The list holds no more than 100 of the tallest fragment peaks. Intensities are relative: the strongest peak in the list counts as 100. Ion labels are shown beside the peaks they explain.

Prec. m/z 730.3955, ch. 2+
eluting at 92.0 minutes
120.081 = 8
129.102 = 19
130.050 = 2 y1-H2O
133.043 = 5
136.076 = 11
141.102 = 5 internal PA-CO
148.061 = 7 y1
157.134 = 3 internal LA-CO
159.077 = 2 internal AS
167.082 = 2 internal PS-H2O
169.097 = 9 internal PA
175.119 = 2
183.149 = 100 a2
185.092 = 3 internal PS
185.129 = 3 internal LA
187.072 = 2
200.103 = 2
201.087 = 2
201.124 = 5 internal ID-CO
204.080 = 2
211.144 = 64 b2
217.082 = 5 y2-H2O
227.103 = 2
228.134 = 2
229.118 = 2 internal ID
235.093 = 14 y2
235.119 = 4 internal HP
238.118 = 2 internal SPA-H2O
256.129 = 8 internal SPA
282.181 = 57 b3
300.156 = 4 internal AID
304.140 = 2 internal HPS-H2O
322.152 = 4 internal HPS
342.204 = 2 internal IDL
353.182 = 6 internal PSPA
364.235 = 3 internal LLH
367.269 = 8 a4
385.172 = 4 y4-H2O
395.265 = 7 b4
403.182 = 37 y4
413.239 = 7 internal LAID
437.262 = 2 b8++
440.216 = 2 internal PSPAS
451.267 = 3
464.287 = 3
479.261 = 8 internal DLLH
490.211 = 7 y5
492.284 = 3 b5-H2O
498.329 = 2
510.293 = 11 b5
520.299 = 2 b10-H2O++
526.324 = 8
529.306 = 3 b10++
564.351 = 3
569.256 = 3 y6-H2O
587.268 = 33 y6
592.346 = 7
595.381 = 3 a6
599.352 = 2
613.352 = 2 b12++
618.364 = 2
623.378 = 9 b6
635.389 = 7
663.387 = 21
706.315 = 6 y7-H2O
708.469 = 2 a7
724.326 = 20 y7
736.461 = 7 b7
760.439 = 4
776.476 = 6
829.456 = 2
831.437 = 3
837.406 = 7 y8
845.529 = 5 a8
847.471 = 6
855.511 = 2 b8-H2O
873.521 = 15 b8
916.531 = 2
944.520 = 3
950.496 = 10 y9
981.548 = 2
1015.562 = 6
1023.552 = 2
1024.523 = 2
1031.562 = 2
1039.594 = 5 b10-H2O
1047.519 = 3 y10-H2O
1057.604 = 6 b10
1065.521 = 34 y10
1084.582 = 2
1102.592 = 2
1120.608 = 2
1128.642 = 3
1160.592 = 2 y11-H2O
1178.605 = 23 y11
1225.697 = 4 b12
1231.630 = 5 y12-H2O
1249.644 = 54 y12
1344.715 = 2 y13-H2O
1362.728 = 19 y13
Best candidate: PLAIDLLHPSPASE, 0.99
Elemental formula: C66H106N16O21; Matched intensity: 81%; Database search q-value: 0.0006; Source protein: 40S ribosomal protein S27 (LOC113499356, A0A7E5W4Q2); Location: 2-15; Order not shown by the fragments: P11-A12

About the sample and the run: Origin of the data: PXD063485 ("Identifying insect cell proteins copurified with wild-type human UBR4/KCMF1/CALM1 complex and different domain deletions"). Origin (species): Trichoplusia ni. Recorded for this sample: strain: High Five cells; material: purified recombinant human UBR4/KCMF1/CALM1 complex with copurified insect proteins; extract: HisTrap affinity and size-exclusion purification. enzyme=Asp-N. Spectra were recorded on Orbitrap Exploris 480 using HCD fragmentation.